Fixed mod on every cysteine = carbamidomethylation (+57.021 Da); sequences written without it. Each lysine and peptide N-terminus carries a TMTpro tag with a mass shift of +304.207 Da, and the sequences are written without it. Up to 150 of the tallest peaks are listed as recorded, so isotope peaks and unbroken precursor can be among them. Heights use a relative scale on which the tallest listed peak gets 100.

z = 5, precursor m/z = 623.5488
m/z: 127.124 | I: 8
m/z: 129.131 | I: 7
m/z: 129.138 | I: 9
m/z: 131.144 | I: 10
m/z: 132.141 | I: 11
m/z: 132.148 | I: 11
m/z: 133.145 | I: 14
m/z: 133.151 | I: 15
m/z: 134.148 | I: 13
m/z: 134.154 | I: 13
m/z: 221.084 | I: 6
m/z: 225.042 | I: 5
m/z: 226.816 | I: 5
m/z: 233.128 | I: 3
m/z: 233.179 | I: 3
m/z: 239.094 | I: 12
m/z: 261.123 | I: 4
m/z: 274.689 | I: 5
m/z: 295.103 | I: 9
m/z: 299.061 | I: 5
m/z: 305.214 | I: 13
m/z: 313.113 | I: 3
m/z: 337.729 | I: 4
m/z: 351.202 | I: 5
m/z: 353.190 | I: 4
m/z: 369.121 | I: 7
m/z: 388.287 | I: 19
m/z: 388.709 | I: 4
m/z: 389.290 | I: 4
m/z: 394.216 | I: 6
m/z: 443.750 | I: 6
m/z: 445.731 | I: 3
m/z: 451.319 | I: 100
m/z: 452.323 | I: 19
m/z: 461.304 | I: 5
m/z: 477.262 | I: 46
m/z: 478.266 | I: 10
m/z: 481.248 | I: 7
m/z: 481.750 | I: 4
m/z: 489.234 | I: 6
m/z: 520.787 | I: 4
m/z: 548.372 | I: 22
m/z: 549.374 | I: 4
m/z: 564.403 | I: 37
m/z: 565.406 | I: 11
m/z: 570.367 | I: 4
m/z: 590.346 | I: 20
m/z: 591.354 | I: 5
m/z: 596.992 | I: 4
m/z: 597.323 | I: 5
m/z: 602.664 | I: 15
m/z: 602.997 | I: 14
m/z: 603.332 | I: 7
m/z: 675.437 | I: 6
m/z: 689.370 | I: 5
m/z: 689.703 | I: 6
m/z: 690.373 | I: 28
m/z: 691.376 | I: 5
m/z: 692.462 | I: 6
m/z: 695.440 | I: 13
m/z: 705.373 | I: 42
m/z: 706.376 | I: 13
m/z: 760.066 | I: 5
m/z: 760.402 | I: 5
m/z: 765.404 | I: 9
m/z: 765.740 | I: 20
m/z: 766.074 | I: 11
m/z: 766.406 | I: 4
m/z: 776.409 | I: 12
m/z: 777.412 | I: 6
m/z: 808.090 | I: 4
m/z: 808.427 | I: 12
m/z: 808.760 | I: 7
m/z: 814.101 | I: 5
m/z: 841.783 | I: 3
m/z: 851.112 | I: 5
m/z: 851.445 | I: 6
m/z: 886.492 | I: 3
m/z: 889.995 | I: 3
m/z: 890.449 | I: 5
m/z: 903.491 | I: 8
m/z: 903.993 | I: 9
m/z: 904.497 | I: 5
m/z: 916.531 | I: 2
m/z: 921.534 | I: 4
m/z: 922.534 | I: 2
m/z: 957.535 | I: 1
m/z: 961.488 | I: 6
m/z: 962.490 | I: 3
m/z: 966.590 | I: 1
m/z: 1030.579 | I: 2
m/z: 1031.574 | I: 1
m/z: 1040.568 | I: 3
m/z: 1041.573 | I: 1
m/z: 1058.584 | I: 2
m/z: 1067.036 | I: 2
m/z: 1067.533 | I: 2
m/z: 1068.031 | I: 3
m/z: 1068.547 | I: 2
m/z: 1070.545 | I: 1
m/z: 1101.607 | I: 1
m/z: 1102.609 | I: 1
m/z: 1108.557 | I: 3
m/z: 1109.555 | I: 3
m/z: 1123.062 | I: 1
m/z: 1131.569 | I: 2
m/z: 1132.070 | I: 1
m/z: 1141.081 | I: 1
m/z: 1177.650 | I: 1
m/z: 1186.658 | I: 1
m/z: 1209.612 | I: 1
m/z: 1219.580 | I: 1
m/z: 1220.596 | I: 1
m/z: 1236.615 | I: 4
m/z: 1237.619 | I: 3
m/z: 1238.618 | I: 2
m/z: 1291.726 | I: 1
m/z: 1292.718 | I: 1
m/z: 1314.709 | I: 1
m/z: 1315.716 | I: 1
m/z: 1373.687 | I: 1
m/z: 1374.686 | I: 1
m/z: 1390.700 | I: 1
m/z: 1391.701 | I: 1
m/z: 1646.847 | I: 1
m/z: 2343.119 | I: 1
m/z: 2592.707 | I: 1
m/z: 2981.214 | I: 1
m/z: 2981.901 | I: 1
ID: GDIDANAFQHKPYLDQQLK
Match confidence: 0.65
Alternative assignments: GDIDANAFQHKPYLDQQIK - 0.35
I/L variants: identical fragment masses.
Matched peaks for the first candidate: 127.124 is reporter | 129.131 is reporter | 129.138 is reporter | 131.144 is reporter | 132.141 is reporter | 132.148 is reporter | 133.145 is reporter | 133.151 is reporter | 134.148 is reporter | 134.154 is reporter | 233.128 is PY-CO internal | 261.123 is PY internal | 305.214 is whole tag | 451.319 is y1 | 452.323 is y1 iso1 | 477.262 is b2 | 478.266 is b2 iso1 | 489.234 is PYLD internal | 564.403 is y2 | 565.406 is y2 iso1 | 570.367 is HK internal | 590.346 is b3 | 591.354 is b3 iso1 | 602.664 is b11+++ | 602.997 is b11+++ iso1 | 603.332 is b11+++ iso2 | 675.437 is y3-NH3 | 689.370 is b13+++ | 689.703 is b13+++ iso1 | 692.462 is y3 | 705.373 is b4 | 706.376 is b4 iso1 | 765.404 is b15+++ | 765.740 is b15+++ iso1 | 766.074 is b15+++ iso2 | 766.406 is b15+++ iso3 | 776.409 is b5 | 777.412 is b5 iso1 | 808.090 is b16+++ | 808.427 is b16+++ iso1 | 808.760 is b16+++ iso2 | 890.449 is b6 | 903.491 is b11++ | 903.993 is b11++ iso1 | 904.497 is b11++ iso2 | 961.488 is b7 | 962.490 is b7 iso1 | 1108.557 is b8 | 1109.555 is b8 iso1 | 1219.580 is b9-NH3 | 1236.615 is b9 | 1237.619 is b9 iso1 | 1238.618 is b9 iso2 | 1291.726 is y8-NH3 | 1292.718 is y8-NH3 iso1 | 1373.687 is b10 | 1374.686 is b10 iso1

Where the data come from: The enzyme used for digestion was trypsin. MS instrument: Orbitrap Fusion Lumos.